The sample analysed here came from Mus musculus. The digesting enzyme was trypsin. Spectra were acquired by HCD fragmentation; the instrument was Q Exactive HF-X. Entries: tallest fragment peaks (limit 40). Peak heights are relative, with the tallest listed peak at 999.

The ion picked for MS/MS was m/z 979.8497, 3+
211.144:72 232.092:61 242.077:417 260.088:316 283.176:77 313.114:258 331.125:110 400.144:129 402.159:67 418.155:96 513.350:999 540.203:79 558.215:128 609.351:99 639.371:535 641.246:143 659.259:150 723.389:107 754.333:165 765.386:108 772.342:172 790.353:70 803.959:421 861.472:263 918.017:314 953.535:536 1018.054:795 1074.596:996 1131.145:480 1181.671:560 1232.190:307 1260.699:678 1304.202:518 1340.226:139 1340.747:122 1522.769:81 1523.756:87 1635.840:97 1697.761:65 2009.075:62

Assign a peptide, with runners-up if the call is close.
DGSASGTTLLEALDCILPPTRPTDKPLR
Chance of being right: 0.99
Next best: none in contention

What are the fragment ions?
int(LP) 211.14, a3 232.09, b3-H2O 242.08, b3 260.09, b4-H2O 313.11, b4 331.13, b5-H2O 400.14, b5 418.16, y4 513.35, b7-H2O 558.22, y11^2 639.37, b8-H2O 659.26, b9-H2O 772.34, b9 790.35, y14^2 803.96, y15^2 861.47, y16^2 918.02, y17^2 953.54, y18^2 1018.05, y19^2 1074.60, y20^2 1131.15, y21^2 1181.67, y22^2 1232.19, y23^2 1260.70, y24^2 1304.20

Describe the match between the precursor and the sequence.
The mass error is -0.2 ppm, as the calculated m/z is 979.8499.

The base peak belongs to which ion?
m/z 513.350 is y4: the last 4 residues (KPLR), charge 1+.